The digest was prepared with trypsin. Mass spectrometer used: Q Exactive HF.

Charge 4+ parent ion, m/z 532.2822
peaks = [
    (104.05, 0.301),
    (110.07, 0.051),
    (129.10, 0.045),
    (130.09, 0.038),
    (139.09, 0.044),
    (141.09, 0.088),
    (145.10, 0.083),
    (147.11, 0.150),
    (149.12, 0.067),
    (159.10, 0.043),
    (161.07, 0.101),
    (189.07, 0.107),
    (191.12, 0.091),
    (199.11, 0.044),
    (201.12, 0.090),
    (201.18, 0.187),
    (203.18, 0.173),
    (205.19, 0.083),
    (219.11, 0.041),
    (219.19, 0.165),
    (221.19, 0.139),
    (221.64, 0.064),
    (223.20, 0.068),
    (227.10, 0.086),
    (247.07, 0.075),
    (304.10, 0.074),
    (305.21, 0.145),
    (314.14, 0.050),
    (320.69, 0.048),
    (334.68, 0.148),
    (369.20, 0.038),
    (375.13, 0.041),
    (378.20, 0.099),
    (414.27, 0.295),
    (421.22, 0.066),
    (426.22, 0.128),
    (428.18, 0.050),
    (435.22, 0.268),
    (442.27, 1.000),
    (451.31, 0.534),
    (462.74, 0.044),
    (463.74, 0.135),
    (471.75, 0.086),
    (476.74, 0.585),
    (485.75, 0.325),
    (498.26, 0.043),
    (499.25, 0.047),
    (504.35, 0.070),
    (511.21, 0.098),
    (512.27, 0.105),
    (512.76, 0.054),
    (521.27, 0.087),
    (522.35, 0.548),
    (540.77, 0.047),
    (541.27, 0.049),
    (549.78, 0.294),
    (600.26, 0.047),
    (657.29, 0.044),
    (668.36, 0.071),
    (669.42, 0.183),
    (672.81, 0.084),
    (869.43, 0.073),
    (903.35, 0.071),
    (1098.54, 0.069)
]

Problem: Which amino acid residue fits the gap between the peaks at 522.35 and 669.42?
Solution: Measured gap 147.07 versus residue mass 147.07: a match to phenylalanine (F).

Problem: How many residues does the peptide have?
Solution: Length: 14 residues.

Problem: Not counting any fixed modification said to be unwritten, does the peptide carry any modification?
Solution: Yes. To be listed: an iTRAQ 8-plex tag on the N-terminus and an iTRAQ 8-plex tag on K14.

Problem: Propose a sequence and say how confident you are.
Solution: (+304.21)-HPESNTAGMDIFAK(+304.21) - 99%

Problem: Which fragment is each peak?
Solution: {"442.27": "b1", "476.74": "b6-18(2+)", "522.35": "y2", "451.31": "y1", "485.75": "b6(2+)", "104.05": "Imm-M", "414.27": "a1", "549.78": "b8(2+)", "435.22": "b5(2+)", "669.42": "y3", "334.68": "b3(2+)", "305.21": "tag ion", "426.22": "b5-18(2+)", "189.07": "internal GM", "161.07": "internal GM-28", "378.20": "b4(2+)", "521.27": "b7(2+)", "227.10": "internal PE", "672.81": "b10(2+)", "247.07": "internal MD", "304.10": "internal GMD", "869.43": "b5", "668.36": "b3", "1098.54": "b8", "221.64": "b1(2+)", "110.07": "Imm-H", "541.27": "b8-17(2+)", "540.77": "b8-18(2+)", "375.13": "internal AGMD", "219.11": "internal FA", "369.20": "b4-18(2+)"}

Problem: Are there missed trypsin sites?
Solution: No.